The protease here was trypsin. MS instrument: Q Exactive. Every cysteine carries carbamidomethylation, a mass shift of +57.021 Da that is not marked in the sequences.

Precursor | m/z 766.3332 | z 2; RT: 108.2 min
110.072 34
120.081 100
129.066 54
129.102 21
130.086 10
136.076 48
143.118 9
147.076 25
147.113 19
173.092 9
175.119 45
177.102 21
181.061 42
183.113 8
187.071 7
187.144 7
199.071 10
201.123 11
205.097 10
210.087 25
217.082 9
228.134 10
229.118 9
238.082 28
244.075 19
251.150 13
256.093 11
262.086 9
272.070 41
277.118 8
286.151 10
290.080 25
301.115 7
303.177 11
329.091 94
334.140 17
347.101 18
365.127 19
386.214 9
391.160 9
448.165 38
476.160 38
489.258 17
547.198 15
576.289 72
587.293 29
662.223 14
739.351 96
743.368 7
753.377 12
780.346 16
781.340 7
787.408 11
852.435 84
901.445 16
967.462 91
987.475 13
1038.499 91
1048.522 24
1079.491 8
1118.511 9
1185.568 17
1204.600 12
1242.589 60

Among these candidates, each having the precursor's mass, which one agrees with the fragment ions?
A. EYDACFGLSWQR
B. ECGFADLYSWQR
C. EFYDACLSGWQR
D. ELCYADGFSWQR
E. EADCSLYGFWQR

B, i.e. ECGFADLYSWQR.

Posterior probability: 0.99
Peaks accounted for:
m/z 120.08: imm F
m/z 136.08: imm Y
m/z 175.12: y1+
m/z 177.10: GF-CO internal
m/z 187.07: AD internal
m/z 201.12: DL-CO internal
m/z 205.10: GF internal
m/z 229.12: DL internal
m/z 262.09: a2+
m/z 272.07: b2-H2O+
m/z 286.15: y2-NH3+
m/z 290.08: b2+
m/z 303.18: y2+
m/z 329.09: b3-H2O+
m/z 334.14: FAD internal
m/z 347.10: b3+
m/z 365.13: CGF internal
m/z 391.16: GFAD internal
m/z 476.16: b4-H2O+
m/z 489.26: y3+
m/z 547.20: b5-H2O+
m/z 576.29: y4+
m/z 662.22: b6-H2O+
m/z 739.35: y5+
m/z 852.44: y6+
m/z 967.46: y7+
m/z 1038.50: y8+
m/z 1185.57: y9+
m/z 1242.59: y10+
Probable co-eluting peptide: GGLDAMSFSLDYQK/2 at m/z 766.36, with y1+ 147.11, b3+ 228.13, y6+ 753.38, y8+ 987.48, y9+ 1118.51